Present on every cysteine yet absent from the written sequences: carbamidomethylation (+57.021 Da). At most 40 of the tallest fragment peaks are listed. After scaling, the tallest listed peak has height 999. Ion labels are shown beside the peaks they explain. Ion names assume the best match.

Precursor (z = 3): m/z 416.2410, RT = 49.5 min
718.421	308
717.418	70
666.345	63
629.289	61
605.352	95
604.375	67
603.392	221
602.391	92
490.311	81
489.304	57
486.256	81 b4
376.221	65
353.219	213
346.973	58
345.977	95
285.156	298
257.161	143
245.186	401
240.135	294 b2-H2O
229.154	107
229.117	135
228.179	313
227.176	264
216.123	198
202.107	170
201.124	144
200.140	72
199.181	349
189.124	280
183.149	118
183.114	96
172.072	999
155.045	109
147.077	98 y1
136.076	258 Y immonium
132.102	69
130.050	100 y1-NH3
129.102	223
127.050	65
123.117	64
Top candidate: KEDLYLKPIQ (55%)

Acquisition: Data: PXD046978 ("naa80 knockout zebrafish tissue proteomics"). Sample organism: Danio rerio. Experimental condition: material: gut; genotype: wild type. The digesting enzyme was trypsin. Setup: Orbitrap Exploris 480, HCD.